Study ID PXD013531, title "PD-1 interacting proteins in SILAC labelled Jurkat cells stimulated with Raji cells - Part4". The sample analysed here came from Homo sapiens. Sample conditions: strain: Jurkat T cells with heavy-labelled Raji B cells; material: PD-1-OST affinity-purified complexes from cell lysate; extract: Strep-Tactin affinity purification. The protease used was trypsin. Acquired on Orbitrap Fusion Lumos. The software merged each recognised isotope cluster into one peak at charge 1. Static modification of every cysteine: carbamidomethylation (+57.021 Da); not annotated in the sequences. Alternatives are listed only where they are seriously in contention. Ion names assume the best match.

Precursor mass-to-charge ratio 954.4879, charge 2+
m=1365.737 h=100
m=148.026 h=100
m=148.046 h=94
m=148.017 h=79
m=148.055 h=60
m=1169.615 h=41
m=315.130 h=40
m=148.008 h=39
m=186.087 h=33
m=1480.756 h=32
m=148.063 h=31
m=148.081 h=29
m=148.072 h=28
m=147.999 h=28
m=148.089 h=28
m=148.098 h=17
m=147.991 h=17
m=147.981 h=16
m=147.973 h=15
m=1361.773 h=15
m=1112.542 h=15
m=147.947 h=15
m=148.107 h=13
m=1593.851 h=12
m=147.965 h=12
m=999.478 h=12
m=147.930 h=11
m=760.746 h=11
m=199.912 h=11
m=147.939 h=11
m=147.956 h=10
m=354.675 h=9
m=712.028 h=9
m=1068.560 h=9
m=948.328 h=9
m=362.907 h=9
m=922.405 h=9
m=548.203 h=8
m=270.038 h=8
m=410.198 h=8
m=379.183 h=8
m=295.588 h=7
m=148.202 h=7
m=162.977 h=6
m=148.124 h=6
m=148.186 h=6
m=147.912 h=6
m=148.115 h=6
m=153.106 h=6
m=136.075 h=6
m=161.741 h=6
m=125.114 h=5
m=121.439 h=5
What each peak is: 1068.560 (y9+); 1169.615 (y10+); 1365.737 (y12+); 1480.756 (y13+); 1593.851 (y14+); 186.087 (b2+); 315.130 (b3+)
Sequence: NAELDPVTTEEQVLDVK(+8) [90%]
Mods: a heavy SILAC label on K17; Molecular formula: C75[13C]6H134N18[15N]2O32; Matched intensity: 24%; Cleavages seen: 6 of 16; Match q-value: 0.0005; Taxon: Homo sapiens; Order taken from the database: N1-A2, P6-V7, T9-K17